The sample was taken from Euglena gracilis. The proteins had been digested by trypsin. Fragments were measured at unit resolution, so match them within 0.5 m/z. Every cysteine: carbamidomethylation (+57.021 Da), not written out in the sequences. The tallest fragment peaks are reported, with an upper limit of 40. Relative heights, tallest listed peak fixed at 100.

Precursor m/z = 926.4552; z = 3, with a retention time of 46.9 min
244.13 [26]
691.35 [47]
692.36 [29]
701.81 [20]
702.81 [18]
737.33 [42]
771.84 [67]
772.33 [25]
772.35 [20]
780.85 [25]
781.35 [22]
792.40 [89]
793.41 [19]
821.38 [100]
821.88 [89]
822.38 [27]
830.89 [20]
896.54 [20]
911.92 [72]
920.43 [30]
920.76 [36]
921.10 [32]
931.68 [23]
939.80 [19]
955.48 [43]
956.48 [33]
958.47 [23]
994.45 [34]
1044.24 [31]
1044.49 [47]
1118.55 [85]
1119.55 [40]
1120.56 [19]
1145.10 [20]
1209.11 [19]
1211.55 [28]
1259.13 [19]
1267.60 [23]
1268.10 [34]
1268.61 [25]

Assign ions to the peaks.
821.38: b16-H2O++ | 792.40: y7+ | 1118.55: y9+ | 911.92: b17++ | 771.84: b15-H2O++ | 1044.49: b19++ | 691.35: y6+ | 955.48: y8+ | 737.33: b14++ | 1119.55: y9+ M+1 | 920.76: precursor-H2O+++ | 956.48: y8+ M+1 | 1211.55: b22++ | 244.13: y2+ | 780.85: b15++ | 1267.60: b23++ | 830.89: b16++ | 701.81: b13++ | 793.41: y7+ M+1 | 1209.11: y22++

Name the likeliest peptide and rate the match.
NM[+15.9949]VETAAVRDIADASVYYTGYNLPK
Est. probability: 0.99
Close rivals: nothing close

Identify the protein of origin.
40S ribosomal protein S26 (A0A7L5NSZ3), residues 43 to 67.